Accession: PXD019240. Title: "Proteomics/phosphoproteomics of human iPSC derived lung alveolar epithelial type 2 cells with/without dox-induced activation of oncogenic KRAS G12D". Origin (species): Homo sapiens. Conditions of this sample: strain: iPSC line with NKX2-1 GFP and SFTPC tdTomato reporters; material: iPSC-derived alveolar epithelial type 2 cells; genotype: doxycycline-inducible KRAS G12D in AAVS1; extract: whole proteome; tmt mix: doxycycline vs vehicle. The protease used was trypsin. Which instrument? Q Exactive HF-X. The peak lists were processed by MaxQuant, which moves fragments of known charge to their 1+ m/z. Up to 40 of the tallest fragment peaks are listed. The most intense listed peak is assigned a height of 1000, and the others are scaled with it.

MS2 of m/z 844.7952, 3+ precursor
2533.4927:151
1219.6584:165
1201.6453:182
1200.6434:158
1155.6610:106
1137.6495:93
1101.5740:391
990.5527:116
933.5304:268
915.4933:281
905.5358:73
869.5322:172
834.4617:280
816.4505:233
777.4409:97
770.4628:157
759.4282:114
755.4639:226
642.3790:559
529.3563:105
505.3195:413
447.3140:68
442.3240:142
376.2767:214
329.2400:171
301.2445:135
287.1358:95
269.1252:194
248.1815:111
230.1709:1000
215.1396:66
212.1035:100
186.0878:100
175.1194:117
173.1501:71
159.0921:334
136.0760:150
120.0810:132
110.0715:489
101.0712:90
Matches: {"[TMT6plex]-VLSM[Oxidation]TGVGQTLVWC[Carbamidomethyl]LHK[TMT6plex]E": "99%"}
PTMs: a TMT 6/10/11-plex tag on the N-terminus, oxidation on M4, carbamidomethylation on C14 and a TMT 6/10/11-plex tag on K17
Theoretical neutral mass: 2531.3646 Da
Error: -0.3 ppm
Explained intensity: 85%
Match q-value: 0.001
Protein: GTP cyclohydrolase 1 feedback regulatory protein (GCHFR, P30047)
Species: Homo sapiens
Order not fixed by the main ion series: M4-T5, Q9-T10, K17-E18
Assignments: Q immonium (101.0712), H immonium (110.0715), W immonium (159.0921), internal-GQ (186.0878), internal-TL (215.1396), cleaved tag (230.1709), internal-GQT-H2O (269.1252), internal-GQT (287.1358), a1 (301.2445), b1 (329.2400), b2 (442.3240), y2 (505.3195), b3 (529.3563), y3 (642.3790), y4 (755.4639), b5-H2O (759.4282), b6-CH4SO (770.4628), b5 (777.4409), b6-H2O (816.4505), b6 (834.4617), b7-CH4SO (869.5322), a7 (905.5358), y5 (915.4933), b7 (933.5304), b8 (990.5527), y6 (1101.5740), b10-CH4SO (1155.6610), y7 (1200.6434), b10-H2O (1201.6453), b10 (1219.6584)